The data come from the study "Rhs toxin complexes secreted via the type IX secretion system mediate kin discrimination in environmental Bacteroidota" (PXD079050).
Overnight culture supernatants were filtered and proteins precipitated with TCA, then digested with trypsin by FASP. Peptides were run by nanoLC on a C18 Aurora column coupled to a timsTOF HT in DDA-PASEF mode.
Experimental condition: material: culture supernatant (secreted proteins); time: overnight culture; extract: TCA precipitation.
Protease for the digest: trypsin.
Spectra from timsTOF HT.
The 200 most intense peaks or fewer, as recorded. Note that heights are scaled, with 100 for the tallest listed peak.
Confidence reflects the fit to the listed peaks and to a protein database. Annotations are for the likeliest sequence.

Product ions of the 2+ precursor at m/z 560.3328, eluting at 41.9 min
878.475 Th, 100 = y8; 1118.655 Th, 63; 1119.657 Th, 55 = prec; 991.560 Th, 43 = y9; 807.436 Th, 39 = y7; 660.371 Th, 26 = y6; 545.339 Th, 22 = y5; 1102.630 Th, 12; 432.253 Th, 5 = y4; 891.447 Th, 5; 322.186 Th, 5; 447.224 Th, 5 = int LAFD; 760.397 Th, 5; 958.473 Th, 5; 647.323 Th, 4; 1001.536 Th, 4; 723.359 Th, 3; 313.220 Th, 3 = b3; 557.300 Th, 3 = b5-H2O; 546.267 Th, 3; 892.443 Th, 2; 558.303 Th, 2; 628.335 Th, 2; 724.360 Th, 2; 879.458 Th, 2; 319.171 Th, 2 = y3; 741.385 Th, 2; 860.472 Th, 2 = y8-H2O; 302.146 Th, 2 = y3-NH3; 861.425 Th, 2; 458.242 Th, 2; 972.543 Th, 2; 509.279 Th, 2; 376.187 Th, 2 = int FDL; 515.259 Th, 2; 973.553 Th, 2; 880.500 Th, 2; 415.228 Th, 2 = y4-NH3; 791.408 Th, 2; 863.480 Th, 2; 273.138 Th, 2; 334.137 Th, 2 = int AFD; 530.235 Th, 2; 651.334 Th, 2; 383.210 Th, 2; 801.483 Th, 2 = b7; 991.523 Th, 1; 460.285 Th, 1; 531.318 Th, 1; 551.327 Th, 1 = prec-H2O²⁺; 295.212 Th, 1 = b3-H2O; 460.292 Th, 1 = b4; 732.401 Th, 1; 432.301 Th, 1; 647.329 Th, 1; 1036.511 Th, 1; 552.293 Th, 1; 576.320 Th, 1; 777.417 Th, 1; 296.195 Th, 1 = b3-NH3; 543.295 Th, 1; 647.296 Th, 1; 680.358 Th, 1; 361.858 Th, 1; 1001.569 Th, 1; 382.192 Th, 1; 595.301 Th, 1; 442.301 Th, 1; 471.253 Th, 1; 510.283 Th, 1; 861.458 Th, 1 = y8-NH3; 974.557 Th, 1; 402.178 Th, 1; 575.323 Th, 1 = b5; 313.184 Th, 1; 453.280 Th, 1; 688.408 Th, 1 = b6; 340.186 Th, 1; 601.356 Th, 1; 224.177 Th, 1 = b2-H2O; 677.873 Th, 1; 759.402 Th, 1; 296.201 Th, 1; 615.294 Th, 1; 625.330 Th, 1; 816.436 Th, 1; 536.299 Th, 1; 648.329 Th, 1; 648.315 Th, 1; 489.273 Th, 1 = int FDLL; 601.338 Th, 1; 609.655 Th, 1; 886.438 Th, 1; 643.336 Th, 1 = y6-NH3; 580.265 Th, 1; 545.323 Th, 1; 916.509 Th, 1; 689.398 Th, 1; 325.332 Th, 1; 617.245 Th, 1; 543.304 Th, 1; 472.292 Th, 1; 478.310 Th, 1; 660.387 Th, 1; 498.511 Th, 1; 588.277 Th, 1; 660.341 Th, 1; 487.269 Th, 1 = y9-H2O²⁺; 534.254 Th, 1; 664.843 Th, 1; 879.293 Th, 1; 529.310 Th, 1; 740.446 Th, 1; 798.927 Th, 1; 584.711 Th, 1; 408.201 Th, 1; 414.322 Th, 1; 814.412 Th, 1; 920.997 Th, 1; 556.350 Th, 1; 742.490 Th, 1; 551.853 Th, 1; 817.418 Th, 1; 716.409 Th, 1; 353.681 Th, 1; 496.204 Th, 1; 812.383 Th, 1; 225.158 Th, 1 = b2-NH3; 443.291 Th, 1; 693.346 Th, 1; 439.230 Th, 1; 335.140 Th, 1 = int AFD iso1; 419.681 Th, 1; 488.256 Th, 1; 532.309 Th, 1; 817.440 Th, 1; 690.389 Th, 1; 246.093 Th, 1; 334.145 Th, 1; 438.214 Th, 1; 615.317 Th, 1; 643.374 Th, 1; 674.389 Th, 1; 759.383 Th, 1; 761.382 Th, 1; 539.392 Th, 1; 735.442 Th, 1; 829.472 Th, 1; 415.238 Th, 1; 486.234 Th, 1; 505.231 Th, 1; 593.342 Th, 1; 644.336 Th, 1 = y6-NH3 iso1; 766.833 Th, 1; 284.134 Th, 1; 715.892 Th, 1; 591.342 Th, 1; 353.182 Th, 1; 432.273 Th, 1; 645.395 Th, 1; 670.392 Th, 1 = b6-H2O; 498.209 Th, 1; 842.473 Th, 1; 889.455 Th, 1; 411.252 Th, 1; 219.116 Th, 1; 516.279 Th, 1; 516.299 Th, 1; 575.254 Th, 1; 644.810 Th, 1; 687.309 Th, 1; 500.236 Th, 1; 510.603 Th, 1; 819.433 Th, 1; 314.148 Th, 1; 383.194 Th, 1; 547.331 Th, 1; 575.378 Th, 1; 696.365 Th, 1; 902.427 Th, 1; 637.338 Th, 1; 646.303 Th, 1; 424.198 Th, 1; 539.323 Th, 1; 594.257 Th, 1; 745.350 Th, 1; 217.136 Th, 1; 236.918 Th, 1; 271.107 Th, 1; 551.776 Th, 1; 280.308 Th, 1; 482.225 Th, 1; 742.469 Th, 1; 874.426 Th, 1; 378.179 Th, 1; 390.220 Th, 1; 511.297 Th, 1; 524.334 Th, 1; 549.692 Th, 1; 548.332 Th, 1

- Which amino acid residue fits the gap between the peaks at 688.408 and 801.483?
  Delta = 113.075; match: leucine or isoleucine (L/I) (residue mass 113.084).

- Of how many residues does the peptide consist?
  The peptide is 10 residues long.

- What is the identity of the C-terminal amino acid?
  R (arginine).

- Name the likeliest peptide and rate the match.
  KLAFDLLSGR - high, 99%

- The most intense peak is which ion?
  m/z 878.475 is identified as y8, representing the last 8 residues (AFDLLSGR), charge 1+.